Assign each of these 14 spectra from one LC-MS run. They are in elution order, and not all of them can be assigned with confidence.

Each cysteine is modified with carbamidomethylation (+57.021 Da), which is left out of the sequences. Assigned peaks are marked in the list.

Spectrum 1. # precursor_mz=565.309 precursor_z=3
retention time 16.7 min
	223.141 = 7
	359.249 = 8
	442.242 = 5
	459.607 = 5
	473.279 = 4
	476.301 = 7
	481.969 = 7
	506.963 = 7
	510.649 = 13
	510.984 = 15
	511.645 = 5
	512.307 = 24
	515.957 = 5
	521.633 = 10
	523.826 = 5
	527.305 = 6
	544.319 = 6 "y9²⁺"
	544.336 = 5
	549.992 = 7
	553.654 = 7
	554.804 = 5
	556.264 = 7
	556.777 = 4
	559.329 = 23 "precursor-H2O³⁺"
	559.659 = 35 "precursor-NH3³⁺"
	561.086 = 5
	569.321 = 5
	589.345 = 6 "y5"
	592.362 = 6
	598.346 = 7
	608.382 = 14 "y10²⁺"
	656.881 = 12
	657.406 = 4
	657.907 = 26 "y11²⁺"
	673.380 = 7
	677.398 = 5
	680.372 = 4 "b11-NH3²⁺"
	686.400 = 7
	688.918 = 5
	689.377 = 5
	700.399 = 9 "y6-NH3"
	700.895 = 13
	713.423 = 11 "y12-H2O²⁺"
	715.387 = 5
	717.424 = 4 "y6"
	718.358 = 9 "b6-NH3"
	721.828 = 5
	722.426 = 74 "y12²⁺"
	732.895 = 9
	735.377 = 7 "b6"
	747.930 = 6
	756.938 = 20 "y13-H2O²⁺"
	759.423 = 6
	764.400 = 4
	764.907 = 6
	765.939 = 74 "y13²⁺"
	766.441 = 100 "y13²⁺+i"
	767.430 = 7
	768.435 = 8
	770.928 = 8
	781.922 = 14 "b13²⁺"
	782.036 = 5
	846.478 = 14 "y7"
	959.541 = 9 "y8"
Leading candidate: YSEVKQIEKRDSVL, 99%
Mods: none

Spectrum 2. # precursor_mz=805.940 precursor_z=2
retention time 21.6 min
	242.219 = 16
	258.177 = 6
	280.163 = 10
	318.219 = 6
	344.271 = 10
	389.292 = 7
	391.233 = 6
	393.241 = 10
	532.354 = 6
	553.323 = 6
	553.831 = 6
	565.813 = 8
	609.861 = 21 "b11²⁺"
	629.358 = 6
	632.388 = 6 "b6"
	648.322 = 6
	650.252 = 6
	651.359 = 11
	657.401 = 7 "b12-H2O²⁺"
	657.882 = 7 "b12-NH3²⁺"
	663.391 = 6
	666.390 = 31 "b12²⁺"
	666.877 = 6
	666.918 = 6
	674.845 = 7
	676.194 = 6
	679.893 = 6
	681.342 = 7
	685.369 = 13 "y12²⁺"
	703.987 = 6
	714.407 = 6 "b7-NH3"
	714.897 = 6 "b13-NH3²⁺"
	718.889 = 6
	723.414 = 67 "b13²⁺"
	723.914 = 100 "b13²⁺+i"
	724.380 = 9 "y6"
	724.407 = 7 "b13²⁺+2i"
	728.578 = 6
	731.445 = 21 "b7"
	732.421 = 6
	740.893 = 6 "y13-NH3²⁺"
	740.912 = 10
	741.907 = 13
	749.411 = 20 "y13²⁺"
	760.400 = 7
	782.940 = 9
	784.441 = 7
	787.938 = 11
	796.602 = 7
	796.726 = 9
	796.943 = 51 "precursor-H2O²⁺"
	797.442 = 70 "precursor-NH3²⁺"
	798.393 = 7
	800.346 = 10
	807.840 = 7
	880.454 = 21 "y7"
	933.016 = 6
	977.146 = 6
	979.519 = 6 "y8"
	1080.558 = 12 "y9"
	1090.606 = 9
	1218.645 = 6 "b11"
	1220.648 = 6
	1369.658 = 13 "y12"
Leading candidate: IKTSTTVRTTEINF, 99%
Mods: none

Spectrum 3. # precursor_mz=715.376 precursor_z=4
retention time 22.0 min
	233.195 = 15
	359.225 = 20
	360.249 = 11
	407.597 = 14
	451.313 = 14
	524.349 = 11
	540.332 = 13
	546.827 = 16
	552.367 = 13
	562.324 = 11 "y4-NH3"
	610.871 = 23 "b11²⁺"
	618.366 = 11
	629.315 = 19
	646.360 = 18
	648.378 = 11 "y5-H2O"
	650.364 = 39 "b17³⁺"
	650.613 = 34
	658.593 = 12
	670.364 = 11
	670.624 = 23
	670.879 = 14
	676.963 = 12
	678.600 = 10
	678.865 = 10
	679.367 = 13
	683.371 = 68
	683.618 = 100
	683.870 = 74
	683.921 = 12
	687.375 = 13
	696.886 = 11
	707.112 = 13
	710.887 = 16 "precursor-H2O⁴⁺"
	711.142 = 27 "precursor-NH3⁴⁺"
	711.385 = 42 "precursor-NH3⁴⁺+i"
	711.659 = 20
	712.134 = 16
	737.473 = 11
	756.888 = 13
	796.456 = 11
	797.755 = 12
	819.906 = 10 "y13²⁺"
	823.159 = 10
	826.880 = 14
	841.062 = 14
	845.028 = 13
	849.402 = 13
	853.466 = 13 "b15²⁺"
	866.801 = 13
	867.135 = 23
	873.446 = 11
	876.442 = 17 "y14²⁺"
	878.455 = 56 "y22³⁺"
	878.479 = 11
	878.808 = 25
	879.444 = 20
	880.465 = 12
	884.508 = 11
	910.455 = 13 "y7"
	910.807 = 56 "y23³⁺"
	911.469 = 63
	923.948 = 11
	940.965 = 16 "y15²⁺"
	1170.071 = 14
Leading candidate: KPPAQKSIQEIQELDKDDESLRKY, 90%
Mods: none

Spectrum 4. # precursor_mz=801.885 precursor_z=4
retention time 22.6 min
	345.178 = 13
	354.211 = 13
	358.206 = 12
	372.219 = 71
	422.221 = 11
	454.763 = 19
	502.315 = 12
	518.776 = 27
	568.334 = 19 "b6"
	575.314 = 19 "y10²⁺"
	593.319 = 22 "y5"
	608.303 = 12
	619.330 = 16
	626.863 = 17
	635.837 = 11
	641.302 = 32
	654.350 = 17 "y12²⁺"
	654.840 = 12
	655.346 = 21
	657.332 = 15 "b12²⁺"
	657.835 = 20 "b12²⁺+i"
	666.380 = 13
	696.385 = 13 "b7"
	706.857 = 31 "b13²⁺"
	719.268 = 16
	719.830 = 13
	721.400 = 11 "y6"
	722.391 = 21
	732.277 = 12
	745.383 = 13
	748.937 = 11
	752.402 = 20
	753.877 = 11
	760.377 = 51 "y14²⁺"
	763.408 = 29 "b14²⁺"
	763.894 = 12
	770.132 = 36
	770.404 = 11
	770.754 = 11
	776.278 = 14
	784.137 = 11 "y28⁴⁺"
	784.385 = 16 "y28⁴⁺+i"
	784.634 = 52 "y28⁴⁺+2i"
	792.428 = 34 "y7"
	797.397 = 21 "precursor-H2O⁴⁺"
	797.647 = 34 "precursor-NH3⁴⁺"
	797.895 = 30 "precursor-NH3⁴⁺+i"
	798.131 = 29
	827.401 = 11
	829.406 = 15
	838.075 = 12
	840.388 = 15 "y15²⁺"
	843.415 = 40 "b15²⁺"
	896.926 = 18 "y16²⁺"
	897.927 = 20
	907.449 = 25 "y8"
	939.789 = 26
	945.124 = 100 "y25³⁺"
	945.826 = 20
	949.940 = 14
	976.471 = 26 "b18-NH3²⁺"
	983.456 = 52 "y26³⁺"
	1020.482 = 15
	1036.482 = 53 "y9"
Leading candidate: AGKDPVQCSRDVVICPDASLEDAKKEGPY, 90%
Mods: only the fixed ones

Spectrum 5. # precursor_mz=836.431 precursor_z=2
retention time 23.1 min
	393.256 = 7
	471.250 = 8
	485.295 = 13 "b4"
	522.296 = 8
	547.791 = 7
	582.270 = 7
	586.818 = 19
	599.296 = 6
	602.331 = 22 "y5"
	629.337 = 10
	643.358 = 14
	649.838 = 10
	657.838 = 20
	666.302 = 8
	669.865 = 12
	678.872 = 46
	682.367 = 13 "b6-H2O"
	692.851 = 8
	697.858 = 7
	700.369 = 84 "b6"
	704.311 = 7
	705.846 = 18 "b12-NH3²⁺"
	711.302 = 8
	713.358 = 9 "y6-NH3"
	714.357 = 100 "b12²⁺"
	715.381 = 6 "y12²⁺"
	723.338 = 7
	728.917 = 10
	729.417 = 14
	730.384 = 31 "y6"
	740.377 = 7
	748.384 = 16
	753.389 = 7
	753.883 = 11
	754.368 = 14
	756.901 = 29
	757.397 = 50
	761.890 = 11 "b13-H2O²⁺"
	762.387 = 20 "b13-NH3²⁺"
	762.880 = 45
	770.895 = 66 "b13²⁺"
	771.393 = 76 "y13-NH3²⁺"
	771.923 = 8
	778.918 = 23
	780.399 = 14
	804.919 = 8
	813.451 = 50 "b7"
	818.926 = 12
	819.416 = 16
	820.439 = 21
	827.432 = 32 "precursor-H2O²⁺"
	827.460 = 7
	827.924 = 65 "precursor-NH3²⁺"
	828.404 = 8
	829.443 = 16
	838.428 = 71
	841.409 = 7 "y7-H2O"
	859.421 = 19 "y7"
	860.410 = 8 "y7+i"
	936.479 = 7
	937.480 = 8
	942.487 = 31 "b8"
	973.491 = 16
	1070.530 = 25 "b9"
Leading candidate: IEKNSQLEQENNLL, 99%
Mods: none

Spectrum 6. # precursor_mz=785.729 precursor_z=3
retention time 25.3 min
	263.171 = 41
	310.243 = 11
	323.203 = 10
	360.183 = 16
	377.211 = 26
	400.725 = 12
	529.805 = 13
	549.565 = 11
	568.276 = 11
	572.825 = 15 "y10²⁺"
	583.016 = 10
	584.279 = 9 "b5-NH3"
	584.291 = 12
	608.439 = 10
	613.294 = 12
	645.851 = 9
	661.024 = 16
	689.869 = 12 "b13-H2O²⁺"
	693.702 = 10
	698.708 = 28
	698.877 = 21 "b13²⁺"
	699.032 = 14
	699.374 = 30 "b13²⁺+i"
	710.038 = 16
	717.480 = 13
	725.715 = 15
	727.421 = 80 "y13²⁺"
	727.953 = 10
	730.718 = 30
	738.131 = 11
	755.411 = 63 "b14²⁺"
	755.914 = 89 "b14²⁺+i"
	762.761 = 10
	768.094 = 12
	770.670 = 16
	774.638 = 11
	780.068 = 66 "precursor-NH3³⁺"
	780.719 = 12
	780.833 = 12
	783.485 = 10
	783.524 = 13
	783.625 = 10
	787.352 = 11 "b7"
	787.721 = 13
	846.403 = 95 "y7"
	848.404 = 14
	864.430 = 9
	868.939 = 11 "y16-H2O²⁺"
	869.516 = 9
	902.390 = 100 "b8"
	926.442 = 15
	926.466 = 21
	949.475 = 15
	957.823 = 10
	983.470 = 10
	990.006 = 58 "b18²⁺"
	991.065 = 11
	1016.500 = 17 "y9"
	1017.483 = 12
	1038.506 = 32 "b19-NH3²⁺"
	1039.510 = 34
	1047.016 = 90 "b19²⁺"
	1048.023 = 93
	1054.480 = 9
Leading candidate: VEERSGEDPLVKGIPEDKNPF, 90%
Mods: none

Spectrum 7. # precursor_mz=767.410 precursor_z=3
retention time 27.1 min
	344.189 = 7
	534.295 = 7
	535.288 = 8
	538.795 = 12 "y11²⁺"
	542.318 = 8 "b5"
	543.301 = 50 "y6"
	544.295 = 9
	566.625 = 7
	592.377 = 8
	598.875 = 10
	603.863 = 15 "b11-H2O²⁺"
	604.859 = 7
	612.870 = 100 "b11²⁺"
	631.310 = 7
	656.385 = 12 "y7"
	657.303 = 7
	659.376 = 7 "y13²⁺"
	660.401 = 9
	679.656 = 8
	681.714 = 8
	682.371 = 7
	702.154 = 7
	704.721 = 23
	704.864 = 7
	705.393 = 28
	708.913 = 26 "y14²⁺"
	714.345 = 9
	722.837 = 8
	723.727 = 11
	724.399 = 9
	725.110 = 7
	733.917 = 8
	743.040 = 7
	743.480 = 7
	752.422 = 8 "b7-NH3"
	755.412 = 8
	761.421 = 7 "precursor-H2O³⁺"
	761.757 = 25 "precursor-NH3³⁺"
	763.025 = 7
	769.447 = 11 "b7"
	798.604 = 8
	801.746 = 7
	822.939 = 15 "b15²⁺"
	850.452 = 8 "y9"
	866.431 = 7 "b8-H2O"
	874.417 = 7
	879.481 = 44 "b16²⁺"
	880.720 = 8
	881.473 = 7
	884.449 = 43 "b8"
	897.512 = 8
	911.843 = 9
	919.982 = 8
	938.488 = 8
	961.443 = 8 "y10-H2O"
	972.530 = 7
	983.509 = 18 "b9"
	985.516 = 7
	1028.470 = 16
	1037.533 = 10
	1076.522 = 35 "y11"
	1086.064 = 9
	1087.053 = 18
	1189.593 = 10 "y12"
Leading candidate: KVQADQVDVKLPEGHLPEGAGL, 90%
Mods: none

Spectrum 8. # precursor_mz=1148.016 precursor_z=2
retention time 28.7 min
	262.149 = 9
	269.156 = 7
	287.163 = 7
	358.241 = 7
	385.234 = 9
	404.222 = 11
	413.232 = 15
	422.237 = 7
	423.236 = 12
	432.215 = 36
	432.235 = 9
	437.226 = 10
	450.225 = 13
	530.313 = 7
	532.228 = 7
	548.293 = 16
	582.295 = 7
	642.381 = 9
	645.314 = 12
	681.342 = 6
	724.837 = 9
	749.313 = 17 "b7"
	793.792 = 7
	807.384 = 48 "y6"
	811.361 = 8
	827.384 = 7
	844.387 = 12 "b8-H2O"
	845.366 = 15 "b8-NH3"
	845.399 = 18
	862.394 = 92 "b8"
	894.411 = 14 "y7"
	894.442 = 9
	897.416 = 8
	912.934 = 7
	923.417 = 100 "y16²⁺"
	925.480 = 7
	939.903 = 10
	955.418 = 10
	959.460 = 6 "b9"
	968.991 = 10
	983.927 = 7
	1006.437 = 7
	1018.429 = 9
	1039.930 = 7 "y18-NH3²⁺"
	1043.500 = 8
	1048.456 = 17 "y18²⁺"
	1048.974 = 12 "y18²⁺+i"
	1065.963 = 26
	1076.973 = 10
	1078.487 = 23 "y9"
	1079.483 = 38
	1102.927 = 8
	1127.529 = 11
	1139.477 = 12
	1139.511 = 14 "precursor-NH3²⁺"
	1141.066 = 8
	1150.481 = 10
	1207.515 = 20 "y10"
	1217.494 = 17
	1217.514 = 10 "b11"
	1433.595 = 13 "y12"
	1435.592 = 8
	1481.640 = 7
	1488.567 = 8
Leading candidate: AQSYPSDLPEEPSSPQERMF, 90%
Mods: none

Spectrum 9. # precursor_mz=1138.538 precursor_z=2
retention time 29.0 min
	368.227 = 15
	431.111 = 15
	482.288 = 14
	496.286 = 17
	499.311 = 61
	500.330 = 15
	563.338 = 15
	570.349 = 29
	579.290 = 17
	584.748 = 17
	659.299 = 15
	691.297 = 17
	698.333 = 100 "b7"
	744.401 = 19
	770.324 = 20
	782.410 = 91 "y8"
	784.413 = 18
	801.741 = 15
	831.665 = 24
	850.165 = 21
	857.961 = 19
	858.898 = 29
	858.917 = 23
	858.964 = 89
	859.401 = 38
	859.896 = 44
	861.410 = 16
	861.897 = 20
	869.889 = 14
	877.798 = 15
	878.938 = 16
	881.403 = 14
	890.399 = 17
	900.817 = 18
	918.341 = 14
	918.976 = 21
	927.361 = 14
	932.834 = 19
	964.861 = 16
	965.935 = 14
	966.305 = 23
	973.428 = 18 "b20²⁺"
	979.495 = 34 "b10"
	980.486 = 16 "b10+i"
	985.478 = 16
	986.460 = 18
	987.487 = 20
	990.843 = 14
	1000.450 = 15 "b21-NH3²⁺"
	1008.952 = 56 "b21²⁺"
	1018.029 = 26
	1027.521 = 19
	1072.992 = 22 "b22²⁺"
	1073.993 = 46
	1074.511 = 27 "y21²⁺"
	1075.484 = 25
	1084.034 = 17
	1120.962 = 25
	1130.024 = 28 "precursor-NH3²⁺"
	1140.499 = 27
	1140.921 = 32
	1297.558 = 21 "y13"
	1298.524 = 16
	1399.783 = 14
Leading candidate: GAPRNSDPALGLDDDPDAPAAQL, 90%
Mods: none

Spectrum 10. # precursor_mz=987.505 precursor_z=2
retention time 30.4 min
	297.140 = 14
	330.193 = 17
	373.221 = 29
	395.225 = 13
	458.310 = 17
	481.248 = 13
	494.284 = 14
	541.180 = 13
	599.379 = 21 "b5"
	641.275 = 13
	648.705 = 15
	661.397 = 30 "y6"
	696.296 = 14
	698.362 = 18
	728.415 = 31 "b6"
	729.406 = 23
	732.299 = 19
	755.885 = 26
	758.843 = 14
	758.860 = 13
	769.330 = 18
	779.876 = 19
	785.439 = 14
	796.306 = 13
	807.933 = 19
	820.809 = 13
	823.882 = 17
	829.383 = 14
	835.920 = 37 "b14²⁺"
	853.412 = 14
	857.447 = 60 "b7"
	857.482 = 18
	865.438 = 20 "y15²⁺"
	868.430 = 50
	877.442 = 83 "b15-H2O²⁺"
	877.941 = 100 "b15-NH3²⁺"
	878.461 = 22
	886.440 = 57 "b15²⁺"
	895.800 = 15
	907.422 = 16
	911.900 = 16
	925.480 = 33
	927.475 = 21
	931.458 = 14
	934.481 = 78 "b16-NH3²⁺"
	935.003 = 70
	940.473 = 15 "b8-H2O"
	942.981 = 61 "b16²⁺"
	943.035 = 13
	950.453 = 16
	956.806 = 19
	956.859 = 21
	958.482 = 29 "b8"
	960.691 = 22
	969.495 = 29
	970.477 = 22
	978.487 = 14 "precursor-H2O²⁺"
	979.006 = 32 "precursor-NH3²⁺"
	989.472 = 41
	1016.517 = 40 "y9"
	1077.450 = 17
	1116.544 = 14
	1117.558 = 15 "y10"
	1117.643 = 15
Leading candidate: IMQLLEETPEEKQTTIA, 85% or none of these, 15%
Mods: none

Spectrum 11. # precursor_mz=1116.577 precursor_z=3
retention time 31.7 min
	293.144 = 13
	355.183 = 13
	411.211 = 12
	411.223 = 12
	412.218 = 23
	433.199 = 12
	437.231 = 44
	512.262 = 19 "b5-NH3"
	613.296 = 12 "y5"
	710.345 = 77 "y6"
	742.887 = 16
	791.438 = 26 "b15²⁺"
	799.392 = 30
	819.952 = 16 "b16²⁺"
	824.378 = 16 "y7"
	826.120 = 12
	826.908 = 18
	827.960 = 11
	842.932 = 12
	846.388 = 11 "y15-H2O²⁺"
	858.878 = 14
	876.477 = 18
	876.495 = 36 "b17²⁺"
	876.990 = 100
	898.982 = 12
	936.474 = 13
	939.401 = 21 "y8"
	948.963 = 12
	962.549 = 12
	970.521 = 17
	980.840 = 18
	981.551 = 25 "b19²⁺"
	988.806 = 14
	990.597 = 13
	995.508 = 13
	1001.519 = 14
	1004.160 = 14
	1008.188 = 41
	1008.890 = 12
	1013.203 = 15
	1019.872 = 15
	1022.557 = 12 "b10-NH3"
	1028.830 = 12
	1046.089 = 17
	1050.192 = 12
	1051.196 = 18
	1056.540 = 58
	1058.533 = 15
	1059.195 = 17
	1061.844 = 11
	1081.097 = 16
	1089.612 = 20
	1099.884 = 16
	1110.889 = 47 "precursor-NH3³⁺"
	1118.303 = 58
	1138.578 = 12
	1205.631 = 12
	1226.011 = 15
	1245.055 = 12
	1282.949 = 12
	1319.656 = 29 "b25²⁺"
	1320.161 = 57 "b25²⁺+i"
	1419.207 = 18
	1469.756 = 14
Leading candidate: QSQKGVQGIIVVNTEGIPIKSTMDNPTTTQY, 90%
Mods: none

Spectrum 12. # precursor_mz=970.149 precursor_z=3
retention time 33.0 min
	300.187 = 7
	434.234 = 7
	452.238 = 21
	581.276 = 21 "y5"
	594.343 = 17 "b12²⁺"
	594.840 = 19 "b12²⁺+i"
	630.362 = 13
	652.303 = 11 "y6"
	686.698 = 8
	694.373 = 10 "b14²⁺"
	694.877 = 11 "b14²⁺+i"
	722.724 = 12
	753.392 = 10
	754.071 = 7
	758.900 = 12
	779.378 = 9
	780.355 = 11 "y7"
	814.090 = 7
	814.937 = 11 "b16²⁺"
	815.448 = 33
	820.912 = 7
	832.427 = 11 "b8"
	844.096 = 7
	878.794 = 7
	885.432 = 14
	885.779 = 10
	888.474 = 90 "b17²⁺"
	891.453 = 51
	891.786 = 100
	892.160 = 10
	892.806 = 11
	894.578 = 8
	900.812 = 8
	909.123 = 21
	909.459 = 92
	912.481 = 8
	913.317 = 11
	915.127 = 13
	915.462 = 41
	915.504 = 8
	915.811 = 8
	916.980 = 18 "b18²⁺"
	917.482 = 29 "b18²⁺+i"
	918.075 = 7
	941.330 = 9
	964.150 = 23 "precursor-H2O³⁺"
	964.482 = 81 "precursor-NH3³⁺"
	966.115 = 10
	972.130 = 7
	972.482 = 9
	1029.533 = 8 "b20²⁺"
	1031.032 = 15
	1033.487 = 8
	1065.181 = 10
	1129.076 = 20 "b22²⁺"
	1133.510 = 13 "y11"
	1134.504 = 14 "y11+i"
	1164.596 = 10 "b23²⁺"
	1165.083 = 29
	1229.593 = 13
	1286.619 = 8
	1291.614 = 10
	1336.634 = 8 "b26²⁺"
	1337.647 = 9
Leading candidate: GGTLPKYDGKAVAEQLFGPQAQAENTAF, 90%
Mods: none

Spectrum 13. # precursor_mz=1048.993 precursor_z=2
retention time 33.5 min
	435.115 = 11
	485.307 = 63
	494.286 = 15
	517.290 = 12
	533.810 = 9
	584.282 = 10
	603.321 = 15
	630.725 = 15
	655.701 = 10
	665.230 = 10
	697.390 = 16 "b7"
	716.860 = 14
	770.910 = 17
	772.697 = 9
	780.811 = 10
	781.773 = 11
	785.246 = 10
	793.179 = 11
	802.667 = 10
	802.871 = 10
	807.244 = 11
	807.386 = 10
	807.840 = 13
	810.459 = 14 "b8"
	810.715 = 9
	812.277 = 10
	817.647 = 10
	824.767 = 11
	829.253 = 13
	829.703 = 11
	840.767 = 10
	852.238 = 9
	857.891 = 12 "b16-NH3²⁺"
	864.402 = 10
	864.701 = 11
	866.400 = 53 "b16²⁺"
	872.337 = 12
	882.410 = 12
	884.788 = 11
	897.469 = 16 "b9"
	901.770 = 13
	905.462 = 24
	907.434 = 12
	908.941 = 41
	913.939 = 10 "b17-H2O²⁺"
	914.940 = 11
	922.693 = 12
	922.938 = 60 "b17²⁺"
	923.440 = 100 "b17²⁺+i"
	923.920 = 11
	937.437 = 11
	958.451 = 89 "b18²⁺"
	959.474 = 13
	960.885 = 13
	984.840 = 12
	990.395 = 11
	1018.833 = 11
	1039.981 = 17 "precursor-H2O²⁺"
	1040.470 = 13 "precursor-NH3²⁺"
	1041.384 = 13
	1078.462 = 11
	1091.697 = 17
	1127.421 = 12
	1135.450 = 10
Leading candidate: GRTGLPDLSSMTEEEQIAY, 60% or none of these, 40%

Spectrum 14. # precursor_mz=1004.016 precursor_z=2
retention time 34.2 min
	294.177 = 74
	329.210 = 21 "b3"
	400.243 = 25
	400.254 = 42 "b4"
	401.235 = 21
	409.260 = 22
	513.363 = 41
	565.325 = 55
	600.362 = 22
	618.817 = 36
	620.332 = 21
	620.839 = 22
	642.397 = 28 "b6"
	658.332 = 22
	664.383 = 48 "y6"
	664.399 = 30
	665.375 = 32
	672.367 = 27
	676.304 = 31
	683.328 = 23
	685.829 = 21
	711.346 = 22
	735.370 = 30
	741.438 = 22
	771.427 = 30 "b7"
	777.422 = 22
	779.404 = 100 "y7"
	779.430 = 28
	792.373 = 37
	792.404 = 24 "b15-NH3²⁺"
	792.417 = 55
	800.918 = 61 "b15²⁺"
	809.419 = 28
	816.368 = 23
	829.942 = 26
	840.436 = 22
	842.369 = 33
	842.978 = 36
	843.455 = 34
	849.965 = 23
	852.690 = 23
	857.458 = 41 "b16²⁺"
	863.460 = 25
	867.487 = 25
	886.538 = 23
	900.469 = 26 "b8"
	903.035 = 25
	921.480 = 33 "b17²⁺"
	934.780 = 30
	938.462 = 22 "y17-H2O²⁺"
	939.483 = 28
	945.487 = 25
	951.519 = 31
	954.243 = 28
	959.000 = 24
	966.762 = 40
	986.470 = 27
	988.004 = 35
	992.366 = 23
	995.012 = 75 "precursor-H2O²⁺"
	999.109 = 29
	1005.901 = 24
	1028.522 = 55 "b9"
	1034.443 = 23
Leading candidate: ISKALEEEQSLDVGTIQF, 99%
Mods: none

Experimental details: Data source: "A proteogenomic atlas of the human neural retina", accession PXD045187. Biological source: Homo sapiens. Retina homogenised, reduced/alkylated, in-solution digestion with trypsin, chymotrypsin or LysC+AspN; Evosep One C18 (30 samples/day), timsTOF Pro 2, positive mode dda-PASEF. Experimental condition: material: neural retina; clinical group: healthy (no visual impairment). Protease for the digest: chymotrypsin. Instrument | timsTOF Pro 2.